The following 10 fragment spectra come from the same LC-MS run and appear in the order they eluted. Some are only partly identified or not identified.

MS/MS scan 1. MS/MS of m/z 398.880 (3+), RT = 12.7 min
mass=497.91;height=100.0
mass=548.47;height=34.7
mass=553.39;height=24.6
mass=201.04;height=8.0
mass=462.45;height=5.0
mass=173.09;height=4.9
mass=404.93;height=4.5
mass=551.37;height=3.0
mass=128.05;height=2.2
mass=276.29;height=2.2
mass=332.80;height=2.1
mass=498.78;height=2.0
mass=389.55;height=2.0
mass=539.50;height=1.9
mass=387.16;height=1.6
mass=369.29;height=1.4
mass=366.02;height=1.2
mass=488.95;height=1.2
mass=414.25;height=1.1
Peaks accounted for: 173.09 a2 | 201.04 b2 | 276.29 y5²⁺ | 332.80 y6²⁺ | 404.93 y8²⁺ | 462.45 y9²⁺ | 497.91 y10²⁺ | 548.47 y11²⁺ | 551.37 y5 | 553.39 b11²⁺
ID: VTADSGIHARPA
Probability correct: 99%
Chemical formula: C50H83N17O17; Matched intensity: 93%; Bond coverage: 7 of 11; Neutral mass: 1193.618 Da; Residues whose order the peaks leave open: S5-G6, H8-P11

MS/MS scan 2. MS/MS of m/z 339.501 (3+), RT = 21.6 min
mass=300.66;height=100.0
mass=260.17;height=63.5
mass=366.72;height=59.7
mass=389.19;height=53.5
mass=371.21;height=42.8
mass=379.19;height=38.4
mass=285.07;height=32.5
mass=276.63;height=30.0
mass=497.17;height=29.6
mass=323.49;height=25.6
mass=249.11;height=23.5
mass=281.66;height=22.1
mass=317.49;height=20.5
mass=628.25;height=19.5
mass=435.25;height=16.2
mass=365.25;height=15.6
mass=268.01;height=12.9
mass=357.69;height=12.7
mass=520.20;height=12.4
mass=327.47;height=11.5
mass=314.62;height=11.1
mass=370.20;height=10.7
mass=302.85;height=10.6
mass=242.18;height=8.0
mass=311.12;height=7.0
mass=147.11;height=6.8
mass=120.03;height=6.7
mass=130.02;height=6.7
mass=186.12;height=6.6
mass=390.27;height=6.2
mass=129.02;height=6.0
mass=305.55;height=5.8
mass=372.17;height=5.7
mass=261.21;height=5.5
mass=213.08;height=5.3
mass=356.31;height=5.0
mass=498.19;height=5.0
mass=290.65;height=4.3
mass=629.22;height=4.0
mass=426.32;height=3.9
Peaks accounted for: 129.02 y1-H2O | 130.02 y1-NH3 | 147.11 y1 | 242.18 y2-H2O | 249.11 b4²⁺ | 260.17 y2 | 285.07 b2 | 305.55 b5-H2O²⁺ | 314.62 b5²⁺ | 357.69 y6-H2O²⁺ | 366.72 y6²⁺ | 370.20 b6-H2O²⁺ | 371.21 y3-H2O | 379.19 b6²⁺ | 389.19 y3 | 390.27 y3+i | 435.25 y7²⁺ | 497.17 b4 | 498.19 b4+i | 520.20 y4 | 628.25 b5 | 629.22 b5+i
ID: FHPDMEIK
Probability correct: 99%
Chemical formula: C46H69N11O13S; Matched intensity: 61%; Bond coverage: 6 of 7; Neutral mass: 1015.481 Da; Residues whose order the peaks leave open: P3-D4

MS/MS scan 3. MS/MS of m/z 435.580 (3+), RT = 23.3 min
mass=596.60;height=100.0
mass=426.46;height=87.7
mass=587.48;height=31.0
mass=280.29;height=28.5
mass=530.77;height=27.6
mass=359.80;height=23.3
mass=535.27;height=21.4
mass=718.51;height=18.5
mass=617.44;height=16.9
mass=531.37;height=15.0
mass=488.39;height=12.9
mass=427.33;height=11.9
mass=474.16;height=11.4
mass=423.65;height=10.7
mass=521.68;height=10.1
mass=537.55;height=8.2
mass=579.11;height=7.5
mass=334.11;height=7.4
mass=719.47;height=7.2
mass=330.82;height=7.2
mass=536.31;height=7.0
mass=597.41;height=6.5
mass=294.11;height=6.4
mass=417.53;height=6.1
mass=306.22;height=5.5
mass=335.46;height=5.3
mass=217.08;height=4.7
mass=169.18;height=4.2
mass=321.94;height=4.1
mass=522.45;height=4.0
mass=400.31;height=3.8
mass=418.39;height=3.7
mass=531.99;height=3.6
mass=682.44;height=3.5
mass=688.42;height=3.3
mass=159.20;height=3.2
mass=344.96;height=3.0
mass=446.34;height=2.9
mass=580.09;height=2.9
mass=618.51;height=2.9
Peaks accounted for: 344.96 b6²⁺ | 359.80 y6²⁺ | 474.16 b8²⁺ | 488.39 y4 or b4 | 530.77 y9²⁺ or b9²⁺ | 587.48 b5 | 596.60 y10²⁺ | 617.44 y5 | 618.51 y5+i | 688.42 b6 | 718.51 y6 | 719.47 y6+i
ID: IMRSVTQ[Deamidated]EIVK
Probability correct: 98%
Chemical formula: C56H101N15O18S; Matched intensity: 47%; Bond coverage: 4 of 10; Neutral mass: 1303.718 Da; Residues whose order the peaks leave open: M2-V5, Q7-E8, I9-K11

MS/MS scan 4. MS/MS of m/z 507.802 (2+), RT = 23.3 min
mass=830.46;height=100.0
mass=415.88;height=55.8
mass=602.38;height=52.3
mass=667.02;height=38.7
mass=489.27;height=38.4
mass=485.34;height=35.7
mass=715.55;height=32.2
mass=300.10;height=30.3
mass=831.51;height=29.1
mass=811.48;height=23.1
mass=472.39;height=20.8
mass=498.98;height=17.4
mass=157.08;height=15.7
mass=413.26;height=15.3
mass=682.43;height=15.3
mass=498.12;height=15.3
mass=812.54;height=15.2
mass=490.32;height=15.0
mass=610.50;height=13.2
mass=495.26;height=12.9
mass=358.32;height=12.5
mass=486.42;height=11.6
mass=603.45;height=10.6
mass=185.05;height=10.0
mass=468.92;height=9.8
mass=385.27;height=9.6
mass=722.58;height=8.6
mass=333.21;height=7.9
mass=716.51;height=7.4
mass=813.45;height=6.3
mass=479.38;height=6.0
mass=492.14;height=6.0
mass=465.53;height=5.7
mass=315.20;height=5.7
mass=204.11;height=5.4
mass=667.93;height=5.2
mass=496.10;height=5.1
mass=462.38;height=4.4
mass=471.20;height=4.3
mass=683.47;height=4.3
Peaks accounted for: no ion series assigned
ID: unassigned
Neutral mass: 1013.589 Da

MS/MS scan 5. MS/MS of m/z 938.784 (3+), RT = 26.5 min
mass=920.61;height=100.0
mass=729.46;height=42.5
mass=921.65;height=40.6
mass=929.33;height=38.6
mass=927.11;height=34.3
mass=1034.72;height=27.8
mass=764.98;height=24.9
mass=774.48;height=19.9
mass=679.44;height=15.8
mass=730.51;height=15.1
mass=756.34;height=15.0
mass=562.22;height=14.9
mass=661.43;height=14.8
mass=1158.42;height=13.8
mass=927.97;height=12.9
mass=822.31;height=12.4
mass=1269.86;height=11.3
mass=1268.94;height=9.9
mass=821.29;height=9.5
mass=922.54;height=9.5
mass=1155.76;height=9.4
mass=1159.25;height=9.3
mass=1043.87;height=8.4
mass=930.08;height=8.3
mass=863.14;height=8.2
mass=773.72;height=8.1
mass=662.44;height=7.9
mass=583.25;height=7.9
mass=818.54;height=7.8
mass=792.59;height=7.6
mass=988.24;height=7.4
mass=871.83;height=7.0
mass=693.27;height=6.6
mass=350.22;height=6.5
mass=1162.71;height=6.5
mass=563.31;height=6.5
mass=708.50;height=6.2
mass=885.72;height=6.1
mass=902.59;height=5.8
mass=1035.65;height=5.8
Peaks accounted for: 729.46 y6 | 730.51 y6+i | 773.72 b13²⁺ | 929.33 b16-H2O²⁺ | 988.24 y17²⁺ | 1155.76 y10 | 1158.42 y20²⁺ | 1162.71 b10-NH3 | 1268.94 y11 or b22-H2O²⁺
ID: QQNKPNENPEHNDLTDPIPNEELK at M+1
Probability correct: 35%
Could also be: QQNKPNENPEHN[Deamidated]DLTDPIPNEELK (prob. 20%)
A deamidated peptide is hard to tell from a heavier isotope of the unmodified one.
Neutral mass: 2813.330 Da (M+1 peak)

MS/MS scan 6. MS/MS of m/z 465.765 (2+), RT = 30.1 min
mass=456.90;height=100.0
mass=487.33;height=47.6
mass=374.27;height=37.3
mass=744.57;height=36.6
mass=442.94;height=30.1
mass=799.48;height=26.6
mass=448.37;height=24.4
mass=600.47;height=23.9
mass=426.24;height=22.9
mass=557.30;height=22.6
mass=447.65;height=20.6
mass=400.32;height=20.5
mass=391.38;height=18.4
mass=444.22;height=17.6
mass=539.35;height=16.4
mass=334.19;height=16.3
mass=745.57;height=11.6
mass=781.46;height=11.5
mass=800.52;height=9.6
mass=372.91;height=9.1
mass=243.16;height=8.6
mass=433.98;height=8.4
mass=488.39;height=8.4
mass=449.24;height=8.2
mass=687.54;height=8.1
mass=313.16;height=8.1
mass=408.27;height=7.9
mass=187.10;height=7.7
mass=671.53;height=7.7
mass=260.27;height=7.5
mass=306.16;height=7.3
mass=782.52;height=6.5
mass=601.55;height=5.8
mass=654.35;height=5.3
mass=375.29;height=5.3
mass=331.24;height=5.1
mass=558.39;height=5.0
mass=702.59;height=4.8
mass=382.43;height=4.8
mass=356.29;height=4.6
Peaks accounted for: 187.10 b2 | 243.16 y2-NH3 | 260.27 y2 | 313.16 b4-H2O | 331.24 b4 | 356.29 y3-H2O | 372.91 y7²⁺ | 374.27 y3 | 375.29 y3+i | 400.32 b8²⁺ | 426.24 b5-H2O | 444.22 b5 | 456.90 parent-H2O²⁺ | 487.33 y4 | 488.39 y4+i | 539.35 b6-H2O | 557.30 b6 | 558.39 b6+i | 600.47 y5 | 601.55 y5+i | 654.35 b7-NH3 | 671.53 b7 | 687.54 y6 | 744.57 y7 | 745.57 y7+i | 781.46 b8-H2O | 799.48 b8 | 800.52 b8+i
ID: ADGSLINKL
Probability correct: 99%
Chemical formula: C40H71N11O14; Matched intensity: 76%; Bond coverage: 7 of 8; Neutral mass: 929.515 Da; Residues whose order the peaks leave open: A1-D2

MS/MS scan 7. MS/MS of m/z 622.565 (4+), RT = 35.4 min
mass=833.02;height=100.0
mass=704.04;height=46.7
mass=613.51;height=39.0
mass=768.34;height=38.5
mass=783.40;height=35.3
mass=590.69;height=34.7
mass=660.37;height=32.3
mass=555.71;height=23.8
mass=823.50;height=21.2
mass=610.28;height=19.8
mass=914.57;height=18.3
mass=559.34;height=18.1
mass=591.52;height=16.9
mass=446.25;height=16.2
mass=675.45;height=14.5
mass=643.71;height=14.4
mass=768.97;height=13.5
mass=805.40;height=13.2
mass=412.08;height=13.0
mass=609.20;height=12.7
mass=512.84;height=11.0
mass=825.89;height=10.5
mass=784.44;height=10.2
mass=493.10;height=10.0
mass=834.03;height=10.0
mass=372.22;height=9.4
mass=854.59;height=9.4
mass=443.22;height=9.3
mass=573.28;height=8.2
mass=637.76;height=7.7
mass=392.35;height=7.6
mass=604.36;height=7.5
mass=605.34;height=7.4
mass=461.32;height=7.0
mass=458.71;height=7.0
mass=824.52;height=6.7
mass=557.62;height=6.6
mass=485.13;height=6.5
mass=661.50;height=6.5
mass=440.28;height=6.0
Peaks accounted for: 446.25 y4 | 512.84 b12³⁺ | 555.71 b13³⁺ | 559.34 y5 | 590.69 b9²⁺ | 610.28 b14³⁺ | 660.37 y6 | 661.50 y6+i | 704.04 y12²⁺ or b11²⁺ | 768.34 y13²⁺ or b12²⁺ | 805.40 y7-H2O | 823.50 y7 | 914.57 b14²⁺
ID: LYRSFR[Deamidated]QEVPEEEYTIELGK
Probability correct: 60%
Could also be: LYR[Deamidated]SFRQEVPEEEYTIELGK (prob. 20%)
Localization is not certain.
Neutral mass: 2486.231 Da

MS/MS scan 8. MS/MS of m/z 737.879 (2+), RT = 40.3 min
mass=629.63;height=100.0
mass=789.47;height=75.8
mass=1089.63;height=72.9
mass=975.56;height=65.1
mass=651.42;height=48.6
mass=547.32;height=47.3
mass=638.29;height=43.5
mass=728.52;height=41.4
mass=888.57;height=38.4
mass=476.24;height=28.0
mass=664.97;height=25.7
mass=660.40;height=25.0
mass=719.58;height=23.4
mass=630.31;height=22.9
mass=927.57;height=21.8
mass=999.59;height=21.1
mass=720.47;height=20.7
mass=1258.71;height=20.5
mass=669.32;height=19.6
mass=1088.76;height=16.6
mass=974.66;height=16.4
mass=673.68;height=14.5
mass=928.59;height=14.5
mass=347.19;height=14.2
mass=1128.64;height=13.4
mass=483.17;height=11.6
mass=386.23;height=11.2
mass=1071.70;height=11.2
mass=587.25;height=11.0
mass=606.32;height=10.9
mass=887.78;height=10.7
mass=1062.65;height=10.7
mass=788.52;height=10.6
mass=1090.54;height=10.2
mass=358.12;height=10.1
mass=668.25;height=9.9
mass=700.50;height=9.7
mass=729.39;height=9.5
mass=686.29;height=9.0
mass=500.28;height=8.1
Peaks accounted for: 347.19 y3 | 386.23 b4 | 476.24 y4 | 483.17 b5-NH3 | 500.28 b5 | 547.32 y5 | 587.25 b6 | 638.29 y11²⁺ | 660.40 y6 | 668.25 b7-H2O | 669.32 b7-NH3 | 686.29 b7 | 700.50 y13-H2O²⁺ | 728.52 parent-H2O²⁺ | 789.47 y7 | 888.57 y8 | 975.56 y9 | 999.59 b10 | 1071.70 y10-H2O | 1089.63 y10 | 1090.54 y10+i | 1128.64 b11 | 1258.71 y11-NH3
ID: GAAWNSVQ[Deamidated]IAESLK
Probability correct: 99%
Chemical formula: C65H103N17O22; Matched intensity: 61%; Bond coverage: 9 of 13; Neutral mass: 1473.743 Da; Residues whose order the peaks leave open: G1-A3, S12-K14

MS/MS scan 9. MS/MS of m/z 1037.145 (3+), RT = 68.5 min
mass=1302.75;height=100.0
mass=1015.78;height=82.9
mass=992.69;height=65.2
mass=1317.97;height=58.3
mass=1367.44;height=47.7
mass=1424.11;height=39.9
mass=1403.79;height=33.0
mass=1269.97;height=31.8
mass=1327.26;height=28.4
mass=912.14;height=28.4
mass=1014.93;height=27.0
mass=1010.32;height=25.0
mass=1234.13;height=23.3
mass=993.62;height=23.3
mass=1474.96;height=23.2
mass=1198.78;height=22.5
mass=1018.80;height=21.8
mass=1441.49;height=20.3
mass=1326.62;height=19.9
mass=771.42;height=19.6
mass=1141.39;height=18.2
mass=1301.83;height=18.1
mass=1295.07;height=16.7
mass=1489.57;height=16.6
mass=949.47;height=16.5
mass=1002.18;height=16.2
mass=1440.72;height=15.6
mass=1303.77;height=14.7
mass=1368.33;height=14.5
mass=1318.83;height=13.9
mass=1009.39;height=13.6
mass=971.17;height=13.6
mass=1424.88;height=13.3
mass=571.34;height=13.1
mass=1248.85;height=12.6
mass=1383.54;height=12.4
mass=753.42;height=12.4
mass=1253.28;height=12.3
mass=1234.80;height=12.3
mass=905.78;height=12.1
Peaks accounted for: 1010.32 b19²⁺ | 1141.39 y21²⁺ | 1198.78 y22²⁺ | 1234.13 y23²⁺ | 1248.85 y12 | 1269.97 y24²⁺ | 1317.97 b25²⁺ | 1327.26 y25²⁺ | 1367.44 b26²⁺ | 1383.54 y26²⁺ | 1424.11 b27²⁺ | 1441.49 y27²⁺ | 1489.57 y28²⁺
ID: MPDLN[Deamidated]AADVEAAMRM[Oxidation]VEGTARSMGIVIED
Probability correct: 30%
Neutral mass: 3108.413 Da

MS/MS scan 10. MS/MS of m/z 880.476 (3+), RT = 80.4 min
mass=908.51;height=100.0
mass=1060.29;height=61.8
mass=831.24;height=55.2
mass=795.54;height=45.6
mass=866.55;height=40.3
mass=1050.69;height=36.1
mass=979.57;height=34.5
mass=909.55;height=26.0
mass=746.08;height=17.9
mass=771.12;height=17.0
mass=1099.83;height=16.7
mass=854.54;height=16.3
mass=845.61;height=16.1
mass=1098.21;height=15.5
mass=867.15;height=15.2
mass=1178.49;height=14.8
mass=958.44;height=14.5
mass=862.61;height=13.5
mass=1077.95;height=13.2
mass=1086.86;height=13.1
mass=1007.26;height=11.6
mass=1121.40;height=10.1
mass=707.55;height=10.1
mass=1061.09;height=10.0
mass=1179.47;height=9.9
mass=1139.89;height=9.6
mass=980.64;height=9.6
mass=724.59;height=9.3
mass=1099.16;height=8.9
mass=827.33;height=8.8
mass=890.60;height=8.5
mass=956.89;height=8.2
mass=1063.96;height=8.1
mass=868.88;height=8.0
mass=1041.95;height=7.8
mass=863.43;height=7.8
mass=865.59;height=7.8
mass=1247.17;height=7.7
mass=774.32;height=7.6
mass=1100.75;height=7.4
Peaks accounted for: 707.55 b8-NH3 | 724.59 b8 | 746.08 b14²⁺ | 771.12 y14²⁺ | 795.54 b15²⁺ | 831.24 b16²⁺ | 854.54 b9-NH3 | 866.55 b17²⁺ | 890.60 y8-H2O | 908.51 y8 | 909.55 y8+i | 979.57 y9 | 980.64 y9+i | 1050.69 y10 | 1086.86 y20²⁺ | 1099.83 b11 | 1100.75 b11+i | 1247.17 b24²⁺
ID: GLAILANAFDIPFFVAAPLSTFDTK
Probability correct: 90%
Chemical formula: C127H191N27O34; Matched intensity: 62%; Bond coverage: 8 of 24; Neutral mass: 2638.406 Da; Residues whose order the peaks leave open: G1-L5, A6-A8, F9-I11, P12-F14, P18-T24

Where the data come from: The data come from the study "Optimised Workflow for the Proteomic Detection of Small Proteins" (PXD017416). The sample derives from Bacillus subtilis subsp. subtilis str. 168. Experimental condition: strain: 168 trp+; material: cells (intracellular proteins); extract: Lys-C digest; method: LTQ Orbitrap Elite, CID. Tandem mass spectra were obtained by CID. Fragments were measured at unit resolution, so match them within 0.5 m/z.